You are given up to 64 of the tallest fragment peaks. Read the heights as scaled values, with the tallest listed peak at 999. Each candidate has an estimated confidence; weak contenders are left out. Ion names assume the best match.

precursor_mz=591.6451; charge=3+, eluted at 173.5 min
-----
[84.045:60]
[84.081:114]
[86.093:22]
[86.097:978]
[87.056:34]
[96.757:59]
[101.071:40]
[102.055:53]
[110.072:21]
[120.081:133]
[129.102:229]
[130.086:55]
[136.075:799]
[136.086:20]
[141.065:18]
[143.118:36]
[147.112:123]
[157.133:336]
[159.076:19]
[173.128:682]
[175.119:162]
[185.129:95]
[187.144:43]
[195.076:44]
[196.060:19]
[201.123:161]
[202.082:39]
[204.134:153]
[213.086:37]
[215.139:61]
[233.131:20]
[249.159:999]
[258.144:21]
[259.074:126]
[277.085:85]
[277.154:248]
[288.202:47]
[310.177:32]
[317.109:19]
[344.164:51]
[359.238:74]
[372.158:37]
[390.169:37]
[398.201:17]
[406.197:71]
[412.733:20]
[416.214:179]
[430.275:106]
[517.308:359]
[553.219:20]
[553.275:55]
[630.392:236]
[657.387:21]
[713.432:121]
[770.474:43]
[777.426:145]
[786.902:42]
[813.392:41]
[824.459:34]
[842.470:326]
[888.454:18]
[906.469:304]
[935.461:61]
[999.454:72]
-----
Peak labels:
immonium K-NH3	84.081
immonium L/I	86.097
immonium N	87.056
y1-H2O	129.102
y1-NH3	130.086
y1	147.112
a2	173.128
b2	201.123
y2	204.134
SND internal	317.109
y4-H2O	398.201
y4	416.214
y6	657.387
y7	770.474
y15^2	786.902
Best candidate: SISNDC[+57.0215]GGVIIKIPDGK - 90%
Elemental formula: C75H129N21O26S; Monoisotopic mass: 1771.9138 Da; Intensity explained: 33%; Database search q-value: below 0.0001; Neutral mass: 1771.913 Da; Residues whose order the peaks leave open: S1-I2, S3-I10, K12-I13, P14-D15
Likely interfering peptide: YIEM[+15.9949]ISAAIR/2 at m/z 591.81, with y1 175.119, b2 277.154, y2 288.202, y3 359.238, b3 406.197, y4 430.275, y5 517.308, y6 630.392, y7 777.426, y8 906.469

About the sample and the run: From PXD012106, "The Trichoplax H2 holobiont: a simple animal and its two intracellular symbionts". The sample material stems from Trichoplax sp. H2. Recorded for this sample: material: whole animals. The peptides come from proteins digested with trypsin. Note that the data were acquired on Q Exactive with HCD fragmentation.